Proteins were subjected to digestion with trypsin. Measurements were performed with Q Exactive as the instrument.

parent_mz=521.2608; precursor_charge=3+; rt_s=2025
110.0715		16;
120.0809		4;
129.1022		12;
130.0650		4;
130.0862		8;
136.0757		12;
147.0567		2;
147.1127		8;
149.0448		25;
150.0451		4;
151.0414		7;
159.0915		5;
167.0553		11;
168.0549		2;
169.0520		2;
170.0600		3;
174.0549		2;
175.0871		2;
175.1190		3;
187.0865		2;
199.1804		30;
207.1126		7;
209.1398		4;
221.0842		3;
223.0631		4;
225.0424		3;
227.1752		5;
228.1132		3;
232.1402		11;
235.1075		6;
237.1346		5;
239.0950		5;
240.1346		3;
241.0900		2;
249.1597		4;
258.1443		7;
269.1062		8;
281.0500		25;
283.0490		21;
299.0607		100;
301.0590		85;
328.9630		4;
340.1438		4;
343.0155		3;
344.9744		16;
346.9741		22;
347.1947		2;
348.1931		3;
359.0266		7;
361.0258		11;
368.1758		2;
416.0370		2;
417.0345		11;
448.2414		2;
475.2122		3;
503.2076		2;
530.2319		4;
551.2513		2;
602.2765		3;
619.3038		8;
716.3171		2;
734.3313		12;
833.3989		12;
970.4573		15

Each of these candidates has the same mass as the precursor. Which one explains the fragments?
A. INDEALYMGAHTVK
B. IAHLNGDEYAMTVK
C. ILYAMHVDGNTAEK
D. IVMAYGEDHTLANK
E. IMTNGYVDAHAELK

Pick C, ILYAMHVDGNTAEK.

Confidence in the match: 99%
Interpreted peaks: Imm-H at 110.0715, y1-H2O+ at 129.1022, y1-NH3+ at 130.0862, Imm-Y at 136.0757, y1+ at 147.1127, a2+ at 199.1804, b2+ at 227.1752, y2-H2O+ at 258.1443, int. AMH at 340.1438, y3+ at 347.1947, int. LYA at 348.1931, int. MHV at 368.1758, y4+ at 448.2414, int. YAMH at 503.2076, y10++ at 551.2513, y6-NH3+ at 602.2765, y6+ at 619.3038, y7-H2O+ at 716.3171, y7+ at 734.3313, y8+ at 833.3989, y9+ at 970.4573